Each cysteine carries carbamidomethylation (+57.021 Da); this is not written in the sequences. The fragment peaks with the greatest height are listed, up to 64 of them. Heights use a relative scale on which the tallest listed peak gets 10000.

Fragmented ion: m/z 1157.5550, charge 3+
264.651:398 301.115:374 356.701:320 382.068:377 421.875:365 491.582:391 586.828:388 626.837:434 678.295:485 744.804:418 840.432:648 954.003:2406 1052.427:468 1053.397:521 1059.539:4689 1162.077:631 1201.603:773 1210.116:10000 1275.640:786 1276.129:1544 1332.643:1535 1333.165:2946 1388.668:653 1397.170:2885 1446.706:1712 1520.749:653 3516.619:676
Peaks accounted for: 1059.54 = y20++; 1210.12 = y23++; 1275.64 = y24++; 1332.64 = y25++; 1397.17 = y26++; 1446.71 = y27++; 301.12 = b4+; 678.30 = b7+; 1052.43 = b10+; 1201.60 = y23-NH3++; 1388.67 = y26-NH3++
Putative IDs:
- GGADMFVENMPGFPDNIRPSSSGGYWVAAATIR (0.60)
Measured neutral mass: 3469.643 Da

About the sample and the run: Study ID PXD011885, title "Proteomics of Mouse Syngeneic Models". The material is from Mus musculus. Sample conditions: strain: RENCA; tumor type: renal cancer; extract: membrane-enriched fraction. The proteins were cleaved with trypsin. Fragmentation was carried out by HCD, with Q Exactive as the instrument.